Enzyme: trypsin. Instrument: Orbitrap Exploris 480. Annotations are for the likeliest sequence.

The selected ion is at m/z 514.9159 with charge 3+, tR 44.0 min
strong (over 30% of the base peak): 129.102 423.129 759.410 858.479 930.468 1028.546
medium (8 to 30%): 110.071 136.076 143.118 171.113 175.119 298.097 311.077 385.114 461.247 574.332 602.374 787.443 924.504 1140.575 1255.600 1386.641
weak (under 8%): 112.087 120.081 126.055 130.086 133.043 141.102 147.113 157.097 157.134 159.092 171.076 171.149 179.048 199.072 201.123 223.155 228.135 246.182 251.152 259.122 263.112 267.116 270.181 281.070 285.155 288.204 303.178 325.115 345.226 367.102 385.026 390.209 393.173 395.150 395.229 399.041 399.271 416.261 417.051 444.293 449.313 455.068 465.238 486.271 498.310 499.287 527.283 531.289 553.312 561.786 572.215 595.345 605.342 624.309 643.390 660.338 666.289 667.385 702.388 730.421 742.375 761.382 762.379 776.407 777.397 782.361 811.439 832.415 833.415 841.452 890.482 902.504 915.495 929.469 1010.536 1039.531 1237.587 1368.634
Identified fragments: 110.07 = H immonium | 112.09 = R-NH3 immonium | 129.10 = a2 | 157.10 = b2 | 175.12 = y1 | 270.18 = VAV internal | 345.23 = y3 | 444.29 = y4 | 561.79 = y11-H2O++ | 643.39 = y6 | 730.42 = y7 | 787.44 = y8 | 924.50 = y9 | 1039.53 = y10 | 1140.58 = y11 | 1237.59 = y12-H2O | 1255.60 = y12 | 1368.63 = b14 | 1386.64 = y13
Plausible peptides:
  GVMDTDHGSAQVAVR 0.99
Modified residues: none; Calculated mass: 1541.7256 Da; Matched intensity: 23%; Precursor neutral mass: 1541.726 Da; Cleavage: one end was not made by the enzyme; Order not fixed by the main ion series: G1-V2, A10-Q11, A13-V14